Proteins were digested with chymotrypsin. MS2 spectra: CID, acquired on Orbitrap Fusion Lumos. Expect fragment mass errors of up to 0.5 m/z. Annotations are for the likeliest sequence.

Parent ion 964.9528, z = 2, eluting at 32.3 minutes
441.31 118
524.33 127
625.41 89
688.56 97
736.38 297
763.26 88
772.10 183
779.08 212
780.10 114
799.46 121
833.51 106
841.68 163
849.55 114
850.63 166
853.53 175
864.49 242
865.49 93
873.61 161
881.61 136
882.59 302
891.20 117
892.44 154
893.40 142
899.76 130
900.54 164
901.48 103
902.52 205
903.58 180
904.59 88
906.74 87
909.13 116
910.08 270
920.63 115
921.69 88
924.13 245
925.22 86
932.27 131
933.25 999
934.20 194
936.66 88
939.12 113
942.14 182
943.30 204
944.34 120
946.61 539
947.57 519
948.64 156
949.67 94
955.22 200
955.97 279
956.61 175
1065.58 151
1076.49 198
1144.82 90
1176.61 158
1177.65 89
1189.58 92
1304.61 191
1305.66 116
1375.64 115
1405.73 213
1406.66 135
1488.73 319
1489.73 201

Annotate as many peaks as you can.
y3 = 441.31, y5 = 625.41, y7 = 853.53, y9 = 1065.58, y12 = 1405.73, y13++ = 772.10, y16++ = 936.66, b5 = 524.33, b7 = 736.38, b8 = 864.49, b10 = 1076.49, b11 = 1189.58, b12 = 1304.61, b13 = 1375.64, b14 = 1488.73, b16++ = 882.59, y10-NH3 = 1176.61, parent-H2O++ = 955.97, b8 isotope = 865.49, y10-NH3 isotope = 1177.65, b12 isotope = 1305.66, y12 isotope = 1406.66, b14 isotope = 1489.73

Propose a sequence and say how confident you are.
- GTLDHPDQPDLDAIKM[Oxidation]F | confident, 99%

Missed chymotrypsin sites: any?
The sequence shows 2: after L3 and L11.

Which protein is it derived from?
CUGBP Elav-like family member 1 (CELF1, Q92879), residues 3 to 19.

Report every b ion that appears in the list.
b5, b7, b8, b10, b11, b12, b13, b14 and b16.

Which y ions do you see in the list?
y3, y5, y7, y9, y12, y13 and y16.